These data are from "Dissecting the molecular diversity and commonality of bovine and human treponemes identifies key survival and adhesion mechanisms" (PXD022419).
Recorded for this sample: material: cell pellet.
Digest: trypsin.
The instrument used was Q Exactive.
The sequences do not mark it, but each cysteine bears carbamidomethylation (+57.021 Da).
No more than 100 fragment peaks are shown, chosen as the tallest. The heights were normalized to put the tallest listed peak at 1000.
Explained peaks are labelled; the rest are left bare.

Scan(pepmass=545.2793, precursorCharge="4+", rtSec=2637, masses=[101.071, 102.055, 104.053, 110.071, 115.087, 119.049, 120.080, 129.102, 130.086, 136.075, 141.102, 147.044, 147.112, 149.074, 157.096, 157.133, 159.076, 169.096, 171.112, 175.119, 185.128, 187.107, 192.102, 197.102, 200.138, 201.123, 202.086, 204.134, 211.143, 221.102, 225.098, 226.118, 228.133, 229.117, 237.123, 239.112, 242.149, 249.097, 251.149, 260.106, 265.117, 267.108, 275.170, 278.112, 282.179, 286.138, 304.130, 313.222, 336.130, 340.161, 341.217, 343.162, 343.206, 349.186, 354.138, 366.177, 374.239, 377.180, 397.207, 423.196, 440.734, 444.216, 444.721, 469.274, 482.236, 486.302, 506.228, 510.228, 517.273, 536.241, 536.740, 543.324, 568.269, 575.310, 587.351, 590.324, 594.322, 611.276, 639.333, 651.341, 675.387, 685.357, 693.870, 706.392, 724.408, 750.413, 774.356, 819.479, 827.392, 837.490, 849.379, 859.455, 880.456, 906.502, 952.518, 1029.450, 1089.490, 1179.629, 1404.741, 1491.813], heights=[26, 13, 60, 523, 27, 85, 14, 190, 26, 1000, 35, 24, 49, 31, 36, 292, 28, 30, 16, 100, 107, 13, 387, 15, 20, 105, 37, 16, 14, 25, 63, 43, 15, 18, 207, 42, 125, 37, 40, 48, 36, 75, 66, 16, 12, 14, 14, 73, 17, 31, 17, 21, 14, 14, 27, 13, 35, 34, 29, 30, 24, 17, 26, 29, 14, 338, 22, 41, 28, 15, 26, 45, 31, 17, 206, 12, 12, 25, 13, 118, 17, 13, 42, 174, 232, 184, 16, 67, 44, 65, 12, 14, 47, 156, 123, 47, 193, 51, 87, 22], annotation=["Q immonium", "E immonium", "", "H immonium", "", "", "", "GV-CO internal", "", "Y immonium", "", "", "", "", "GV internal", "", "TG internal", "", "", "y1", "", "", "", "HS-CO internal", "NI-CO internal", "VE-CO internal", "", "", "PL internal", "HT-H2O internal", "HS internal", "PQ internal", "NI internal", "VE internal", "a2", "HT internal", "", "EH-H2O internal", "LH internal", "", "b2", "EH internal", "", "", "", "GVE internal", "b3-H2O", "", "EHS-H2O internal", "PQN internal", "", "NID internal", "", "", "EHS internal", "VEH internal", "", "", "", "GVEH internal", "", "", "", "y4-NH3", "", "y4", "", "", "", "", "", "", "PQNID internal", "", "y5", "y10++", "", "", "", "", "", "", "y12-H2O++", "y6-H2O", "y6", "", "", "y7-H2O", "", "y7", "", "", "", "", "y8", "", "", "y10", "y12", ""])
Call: YTGVEHSPQNIDLHTPLTR (firm)
Modifications: none
Theoretical neutral mass: 2177.0865 Da
Error: +0.7 ppm
Matched intensity: 59%
Bonds covered: 9 of 18
From protein: Inosine-5'-monophosphate dehydrogenase (HMPREF9195_00838, A0AA87TFB7)
Protein positions: 21-39
Another precursor seems to contribute: AIGVVGGYVAGK [z=2] - 147.112 (y1); 185.128 (b2); 204.134 (y2); 242.149 (b3); 275.170 (y3); 341.217 (b4); 374.239 (y4); 594.322 (y6); 651.341 (y7); 750.413 (y8); 906.502 (y10)